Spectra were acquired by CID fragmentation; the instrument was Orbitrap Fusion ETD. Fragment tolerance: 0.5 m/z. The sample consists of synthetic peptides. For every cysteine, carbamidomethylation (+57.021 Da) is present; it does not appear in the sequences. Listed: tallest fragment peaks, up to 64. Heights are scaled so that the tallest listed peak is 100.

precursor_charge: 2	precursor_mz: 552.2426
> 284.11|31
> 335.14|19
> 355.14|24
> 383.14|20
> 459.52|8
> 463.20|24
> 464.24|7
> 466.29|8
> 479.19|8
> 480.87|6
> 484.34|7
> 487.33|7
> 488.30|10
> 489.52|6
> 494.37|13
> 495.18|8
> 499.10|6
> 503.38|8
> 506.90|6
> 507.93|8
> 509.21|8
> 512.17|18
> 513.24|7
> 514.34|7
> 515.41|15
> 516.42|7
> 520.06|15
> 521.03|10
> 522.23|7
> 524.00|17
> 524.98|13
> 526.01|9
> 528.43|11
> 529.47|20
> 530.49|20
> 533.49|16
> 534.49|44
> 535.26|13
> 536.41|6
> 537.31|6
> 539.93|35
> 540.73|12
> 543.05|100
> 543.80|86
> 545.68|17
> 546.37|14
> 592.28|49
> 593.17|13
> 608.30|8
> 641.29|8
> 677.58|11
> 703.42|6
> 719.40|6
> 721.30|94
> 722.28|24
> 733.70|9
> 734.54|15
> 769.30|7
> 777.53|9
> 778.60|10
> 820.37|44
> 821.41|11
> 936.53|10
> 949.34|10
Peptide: GPEVEEQCR
Probability correct: 99%
Other candidates: none close
Modified residues: only the fixed ones
Elemental formula: C43H70N14O18S
Precursor mass error: -0.6 ppm
Matched intensity: 48%
Bonds covered: 7 of 8
Neutral mass: 1102.471 Da
Peptide ends: one end was not made by the enzyme
Order taken from the database: C8-R9
Assignments:
mz,ion
284.11,b(3)+
335.14,y(2)+
355.14,a(4)+
383.14,b(4)+
463.20,y(3)+
464.24,y(3)+ 13C
512.17,b(5)+
513.24,b(5)+ 13C
524.00,y(8)++
543.05,prec-H2O++
592.28,y(4)+
593.17,y(4)+ 13C
641.29,b(6)+
703.42,y(5)-H2O+
721.30,y(5)+
722.28,y(5)+ 13C
769.30,b(7)+
820.37,y(6)+
821.41,y(6)+ 13C
949.34,y(7)+